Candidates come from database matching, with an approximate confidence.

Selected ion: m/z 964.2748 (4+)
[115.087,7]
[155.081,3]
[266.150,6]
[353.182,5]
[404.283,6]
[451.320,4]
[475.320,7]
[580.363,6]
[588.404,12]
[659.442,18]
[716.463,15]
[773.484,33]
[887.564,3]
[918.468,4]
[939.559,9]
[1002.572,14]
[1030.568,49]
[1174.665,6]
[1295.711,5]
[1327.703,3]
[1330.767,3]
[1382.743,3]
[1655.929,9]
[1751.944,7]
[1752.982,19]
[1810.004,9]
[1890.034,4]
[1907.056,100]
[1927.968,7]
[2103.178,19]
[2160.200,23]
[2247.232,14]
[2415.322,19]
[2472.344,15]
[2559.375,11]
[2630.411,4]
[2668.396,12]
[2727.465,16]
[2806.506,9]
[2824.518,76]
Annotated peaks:
m/z 1907.056: y15
m/z 2824.518: y26
m/z 1030.568: b8
m/z 773.484: b6
m/z 2160.200: y18
m/z 2103.178: y17
m/z 2415.322: y21
m/z 1752.982: y13
m/z 659.442: b4
m/z 2727.465: y25
m/z 2472.344: y22
m/z 716.463: b5
m/z 1002.572: a8
m/z 2247.232: y19
m/z 588.404: b3
m/z 2559.375: y23
m/z 2806.506: y26-H2O
m/z 1810.004: y14
m/z 1655.929: y12
m/z 475.320: b2
m/z 404.283: b1
m/z 1174.665: y8
m/z 580.363: y2
m/z 266.150: internal PPA
m/z 353.182: internal PPAS
m/z 1295.711: b11
m/z 451.320: y1
m/z 1890.034: y15-NH3
m/z 2630.411: y24
m/z 155.081: internal GP
m/z 1330.767: y9
m/z 1382.743: b12
Proposed peptide: (+304.21)-VALAGGPC(+57.02)PPASGPASGPVPGPPVERPPLATDEK(+304.21)
Match probability: 0.99
PTMs: a TMTpro tag on the N-terminus, carbamidomethylation on C8 and a TMTpro tag on K34; Formula: C159[13C]14H279N41[15N]4O51S; Monoisotopic mass: 3853.0693 Da; Backbone bonds with an ion: 23 of 33; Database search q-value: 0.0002; Protein's organism: Rattus norvegicus; Measured neutral mass: 3853.070 Da

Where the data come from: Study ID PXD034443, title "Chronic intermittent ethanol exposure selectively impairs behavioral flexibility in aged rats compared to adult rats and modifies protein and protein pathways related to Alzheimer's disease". The sample was taken from Rattus norvegicus. Sample conditions: material: hippocampus; time: young adult (8 weeks old at start); tmt mix: ethanol gavage and water gavage rats; fraction: 3. The peptides result from digestion with trypsin. What were the spectra measured on? Q Exactive HF.